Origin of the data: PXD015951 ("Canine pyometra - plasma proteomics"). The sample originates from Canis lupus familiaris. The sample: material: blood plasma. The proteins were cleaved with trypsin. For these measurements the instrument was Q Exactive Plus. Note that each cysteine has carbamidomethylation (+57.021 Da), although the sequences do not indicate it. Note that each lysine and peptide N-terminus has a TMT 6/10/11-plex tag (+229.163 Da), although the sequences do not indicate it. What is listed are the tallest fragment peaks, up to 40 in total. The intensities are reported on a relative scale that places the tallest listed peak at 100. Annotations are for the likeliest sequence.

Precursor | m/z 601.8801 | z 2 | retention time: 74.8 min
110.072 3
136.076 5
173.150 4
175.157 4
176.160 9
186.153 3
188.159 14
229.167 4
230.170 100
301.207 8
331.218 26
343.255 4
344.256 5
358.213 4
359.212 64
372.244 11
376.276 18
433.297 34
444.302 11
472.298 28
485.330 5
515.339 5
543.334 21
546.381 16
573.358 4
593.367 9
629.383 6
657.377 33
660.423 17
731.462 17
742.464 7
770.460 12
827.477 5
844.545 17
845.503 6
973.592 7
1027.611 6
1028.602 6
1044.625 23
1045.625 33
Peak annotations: 376.276: y1, 433.297: y2, 546.381: y3, 660.423: y4, 731.462: y5, 844.545: y6, 359.212: b1, 472.298: b2, 543.334: b3, 657.377: b4, 770.460: b5, 827.477: b6, 331.218: a1, 444.302: a2, 515.339: a3, 629.383: a4, 742.464: a5, 593.367: prec-17(2+), 230.170: whole tag
Proposed peptides:
#1 ELANLGK | 0.99
Elemental formula: C48[13C]8H97N11[15N]2O15
Monoisotopic mass: 1201.7436 Da
Precursor mass error: +1.7 ppm
Explained intensity: 73%
Cleavages seen: 6 of 6
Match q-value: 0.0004
Protein: Vitamin D-binding protein (GC, A0A8P0TJY2)
Location: 48-54
Taxon: Canis lupus
Order not fixed by the main ion series: none